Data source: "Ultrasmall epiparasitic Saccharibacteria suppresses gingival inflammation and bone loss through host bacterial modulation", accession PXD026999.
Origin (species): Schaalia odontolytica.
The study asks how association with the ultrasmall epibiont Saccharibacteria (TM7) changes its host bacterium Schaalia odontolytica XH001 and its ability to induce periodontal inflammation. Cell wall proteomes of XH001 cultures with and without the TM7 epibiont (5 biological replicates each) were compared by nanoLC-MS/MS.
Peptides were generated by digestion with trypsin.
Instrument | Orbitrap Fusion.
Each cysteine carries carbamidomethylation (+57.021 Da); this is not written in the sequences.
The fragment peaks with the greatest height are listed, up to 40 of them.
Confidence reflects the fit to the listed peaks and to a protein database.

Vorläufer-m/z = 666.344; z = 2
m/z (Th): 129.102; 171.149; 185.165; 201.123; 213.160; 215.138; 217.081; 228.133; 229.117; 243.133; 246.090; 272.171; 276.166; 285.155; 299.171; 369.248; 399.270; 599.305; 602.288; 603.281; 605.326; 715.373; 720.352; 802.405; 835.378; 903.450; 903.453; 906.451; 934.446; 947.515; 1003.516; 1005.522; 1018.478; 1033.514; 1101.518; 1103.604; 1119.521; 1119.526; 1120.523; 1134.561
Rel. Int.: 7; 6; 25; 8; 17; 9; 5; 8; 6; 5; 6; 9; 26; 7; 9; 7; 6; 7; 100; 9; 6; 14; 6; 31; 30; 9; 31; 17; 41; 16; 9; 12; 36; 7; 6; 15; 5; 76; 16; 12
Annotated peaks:
y2: 276.166
y5: 602.288
y6: 715.373
y7: 802.405
y8: 903.453
y9: 1018.478
y10: 1119.526
b2: 213.160
y10-H2O: 1101.518
b6-H2O: 599.305
a2: 185.165
internal SI: 201.123
internal LT: 215.138
internal TD: 217.081
y10 iso1: 1120.523
Leading candidate: VLTDTSIPNDTR - 99%
Formula: C55H94N16O22; Calculated mass: 1330.6729 Da; Bond coverage: 7 of 11